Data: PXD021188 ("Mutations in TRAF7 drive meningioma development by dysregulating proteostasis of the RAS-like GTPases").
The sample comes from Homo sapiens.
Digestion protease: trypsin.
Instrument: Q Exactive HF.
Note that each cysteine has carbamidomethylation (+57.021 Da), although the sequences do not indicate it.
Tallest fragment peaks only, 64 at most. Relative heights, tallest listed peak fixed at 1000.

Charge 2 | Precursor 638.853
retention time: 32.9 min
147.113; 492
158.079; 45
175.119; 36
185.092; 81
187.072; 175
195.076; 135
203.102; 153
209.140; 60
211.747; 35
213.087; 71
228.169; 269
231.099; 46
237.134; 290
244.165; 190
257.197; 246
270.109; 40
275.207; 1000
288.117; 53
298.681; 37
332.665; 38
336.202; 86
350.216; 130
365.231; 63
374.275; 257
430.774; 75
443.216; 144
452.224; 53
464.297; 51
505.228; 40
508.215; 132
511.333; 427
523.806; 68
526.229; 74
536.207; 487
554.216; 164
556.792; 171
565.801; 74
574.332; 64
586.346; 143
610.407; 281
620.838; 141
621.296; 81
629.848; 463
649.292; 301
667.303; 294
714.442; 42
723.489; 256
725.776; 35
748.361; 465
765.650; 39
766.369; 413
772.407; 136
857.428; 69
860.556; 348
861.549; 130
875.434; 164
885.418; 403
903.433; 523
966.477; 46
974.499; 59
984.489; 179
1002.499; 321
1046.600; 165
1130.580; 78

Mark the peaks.
  147.11 y1
  275.21 y2
  374.28 y3
  511.33 y4
  610.41 y5
  723.49 y6
  860.56 y7
  430.77 y7++
  1046.60 y9
  523.81 y9++
  574.33 y10++
  231.10 b2
  288.12 b3
  554.22 b5
  667.30 b6
  766.37 b7
  903.43 b8
  452.22 b8++
  1002.50 b9
  1130.58 b10
  565.80 b10++
  257.20 y2-H2O
  213.09 b2-H2O
  270.11 b3-H2O
  536.21 b5-H2O
  649.29 b6-H2O
  748.36 b7-H2O
  885.42 b8-H2O
  443.22 b8-H2O++
  984.49 b9-H2O
  556.79 b10-H2O++
  203.10 a2
  875.43 a8
  974.50 a9
  629.85 prec-H2O++
  187.07 int(GE)
  209.14 int(VH-CO)
  228.17 int(VK)
  237.13 int(VH)
  336.20 int(VHV)
  350.22 int(HLV)
  365.23 int(HVK)
  464.30 int(VHVK)

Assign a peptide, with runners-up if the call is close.
ETGEHLVHVKK (0.99)

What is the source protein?
Filamin-A (FLNA, P21333), residues 2015 to 2025.

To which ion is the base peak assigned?
What appears at m/z 275.207 is y2, namely the last 2 residues (KK), charge 1+.